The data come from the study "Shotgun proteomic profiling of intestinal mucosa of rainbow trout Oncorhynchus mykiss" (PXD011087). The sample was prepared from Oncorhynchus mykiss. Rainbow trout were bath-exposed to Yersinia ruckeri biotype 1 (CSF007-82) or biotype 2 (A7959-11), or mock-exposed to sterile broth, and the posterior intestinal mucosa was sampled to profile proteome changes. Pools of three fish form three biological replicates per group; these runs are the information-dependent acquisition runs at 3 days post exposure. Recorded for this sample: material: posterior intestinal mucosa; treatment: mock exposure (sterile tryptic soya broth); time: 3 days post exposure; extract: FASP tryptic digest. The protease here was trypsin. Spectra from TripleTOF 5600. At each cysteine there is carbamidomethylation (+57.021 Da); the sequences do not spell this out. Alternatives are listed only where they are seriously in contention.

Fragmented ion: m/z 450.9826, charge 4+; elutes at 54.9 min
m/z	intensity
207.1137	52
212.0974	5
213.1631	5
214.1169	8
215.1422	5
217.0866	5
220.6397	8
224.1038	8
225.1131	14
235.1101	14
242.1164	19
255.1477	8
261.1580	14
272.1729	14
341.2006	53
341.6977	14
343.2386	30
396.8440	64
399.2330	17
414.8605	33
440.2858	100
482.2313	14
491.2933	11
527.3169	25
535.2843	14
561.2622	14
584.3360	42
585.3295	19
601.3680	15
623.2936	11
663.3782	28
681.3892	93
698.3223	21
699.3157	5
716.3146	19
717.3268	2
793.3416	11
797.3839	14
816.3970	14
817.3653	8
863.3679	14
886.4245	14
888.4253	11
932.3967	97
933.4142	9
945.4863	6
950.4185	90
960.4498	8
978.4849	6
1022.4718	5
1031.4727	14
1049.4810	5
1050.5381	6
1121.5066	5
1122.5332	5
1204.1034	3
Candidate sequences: {"AYFSHWASVAPGSPPVK": "confident"}
Modifications: none
Precursor mass error: +1.0 ppm
Matched intensity: 57%
Bond coverage: 9 of 16
Precursor neutral mass: 1799.901 Da
Order taken from the database: A1-Y2, F3-A7, P15-K17
Ions assigned: a2 207.1137; b2 235.1101; y7^2+ 341.2006; y3 343.2386; y4 440.2858; y5 527.3169; internal PGSPPV 535.2843; y6 584.3360; y7-H2O 663.3782; y7 681.3892; b7 863.3679; b8-H2O 932.3967; b8 950.4185; b9-H2O 1031.4727; b9 1049.4810